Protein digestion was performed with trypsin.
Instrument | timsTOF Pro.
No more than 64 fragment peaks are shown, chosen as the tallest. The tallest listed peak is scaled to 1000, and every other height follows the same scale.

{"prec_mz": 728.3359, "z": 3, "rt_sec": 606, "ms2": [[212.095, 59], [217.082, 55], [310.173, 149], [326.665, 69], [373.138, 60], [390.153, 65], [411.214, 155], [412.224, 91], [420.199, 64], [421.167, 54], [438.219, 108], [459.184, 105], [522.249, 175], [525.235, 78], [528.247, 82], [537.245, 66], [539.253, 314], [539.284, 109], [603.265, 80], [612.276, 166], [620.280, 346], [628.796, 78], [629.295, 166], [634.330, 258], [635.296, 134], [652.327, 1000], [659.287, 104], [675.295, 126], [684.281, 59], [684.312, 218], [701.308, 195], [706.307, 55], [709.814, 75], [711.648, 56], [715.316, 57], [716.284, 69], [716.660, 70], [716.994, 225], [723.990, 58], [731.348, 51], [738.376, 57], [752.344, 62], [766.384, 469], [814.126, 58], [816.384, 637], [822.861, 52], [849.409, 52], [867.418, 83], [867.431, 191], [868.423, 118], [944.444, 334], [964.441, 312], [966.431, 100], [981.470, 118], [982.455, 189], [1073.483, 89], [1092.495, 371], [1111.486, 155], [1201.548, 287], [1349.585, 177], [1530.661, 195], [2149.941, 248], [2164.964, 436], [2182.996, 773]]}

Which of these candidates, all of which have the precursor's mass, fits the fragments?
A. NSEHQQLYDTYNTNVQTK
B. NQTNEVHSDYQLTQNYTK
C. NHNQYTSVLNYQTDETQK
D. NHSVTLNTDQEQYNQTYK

Candidate D, NHSVTLNTDQEQYNQTYK.

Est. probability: 98%
Ions assigned: 217.082 (internal-TD), 310.173 (y2), 420.199 (b4-H2O), 421.167 (internal-EQY), 459.184 (internal-NTDQ), 522.249 (y4-NH3), 528.247 (y8-H2O²⁺), 537.245 (y8²⁺), 539.253 (b5), 539.284 (y4), 620.280 (b11²⁺), 634.330 (b6-H2O), 675.295 (b12-H2O²⁺), 684.312 (b12²⁺), 766.384 (b7), 816.384 (y6), 822.861 (b14²⁺), 849.409 (b8-H2O), 867.431 (b8), 944.444 (y7), 964.441 (b9-H2O), 982.455 (b9), 1073.483 (y8), 1092.495 (b10-H2O), 1201.548 (y9), 1349.585 (b12-H2O), 1530.661 (b13), 2182.996 (precursor)